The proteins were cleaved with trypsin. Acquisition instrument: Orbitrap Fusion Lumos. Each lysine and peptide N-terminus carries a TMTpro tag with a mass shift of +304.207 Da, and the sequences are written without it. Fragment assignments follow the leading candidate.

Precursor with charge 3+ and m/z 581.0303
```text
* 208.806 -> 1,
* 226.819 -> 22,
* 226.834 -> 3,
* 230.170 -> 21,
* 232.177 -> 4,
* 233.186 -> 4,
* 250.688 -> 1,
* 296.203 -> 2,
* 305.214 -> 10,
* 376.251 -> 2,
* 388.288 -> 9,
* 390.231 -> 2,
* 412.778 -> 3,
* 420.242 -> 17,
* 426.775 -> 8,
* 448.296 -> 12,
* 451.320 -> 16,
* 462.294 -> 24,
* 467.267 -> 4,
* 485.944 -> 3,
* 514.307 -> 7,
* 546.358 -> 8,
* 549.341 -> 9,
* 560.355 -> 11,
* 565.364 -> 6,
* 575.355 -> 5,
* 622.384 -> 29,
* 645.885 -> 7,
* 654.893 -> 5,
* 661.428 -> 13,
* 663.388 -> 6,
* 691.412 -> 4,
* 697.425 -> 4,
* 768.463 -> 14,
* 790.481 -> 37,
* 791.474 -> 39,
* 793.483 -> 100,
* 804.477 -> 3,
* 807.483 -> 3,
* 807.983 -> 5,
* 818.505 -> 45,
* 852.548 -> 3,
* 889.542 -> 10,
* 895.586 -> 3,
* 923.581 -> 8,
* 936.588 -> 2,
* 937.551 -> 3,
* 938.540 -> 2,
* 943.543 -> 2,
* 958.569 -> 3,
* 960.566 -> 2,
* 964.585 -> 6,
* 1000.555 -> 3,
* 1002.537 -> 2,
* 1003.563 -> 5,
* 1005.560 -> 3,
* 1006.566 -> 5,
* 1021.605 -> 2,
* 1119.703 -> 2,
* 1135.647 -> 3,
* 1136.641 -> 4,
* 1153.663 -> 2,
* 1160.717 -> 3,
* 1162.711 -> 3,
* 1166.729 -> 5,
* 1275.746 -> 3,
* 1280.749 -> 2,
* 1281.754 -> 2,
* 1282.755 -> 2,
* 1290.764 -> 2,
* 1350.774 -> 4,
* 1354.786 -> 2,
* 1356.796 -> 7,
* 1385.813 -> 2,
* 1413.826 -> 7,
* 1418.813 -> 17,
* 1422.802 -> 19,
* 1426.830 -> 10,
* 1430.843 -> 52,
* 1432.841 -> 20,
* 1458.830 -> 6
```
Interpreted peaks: 305.214 = intact tag; 420.242 = b1; 426.775 = b2^2+; 451.320 = y1; 462.294 = b3^2+; 560.355 = b5^2+; 565.364 = y2; 575.355 = prec-NH3^3+; 622.384 = y3; 645.885 = b7^2+; 661.428 = y7^2+; 818.505 = y5; 852.548 = b2; 889.542 = y6; 895.586 = a3; 923.581 = b3; 1119.703 = b5; 1290.764 = b7
Call: DKAPVGNK
Est. probability: 99%
Not ruled out: nothing close
Chemical formula: C59[13C]21H136N14[15N]6O21
Monoisotopic mass: 1740.0716 Da
Explained intensity: 28%
Cleavages seen: 6 of 7
Measured neutral mass: 1740.069 Da
Order not shown by the fragments: P4-V5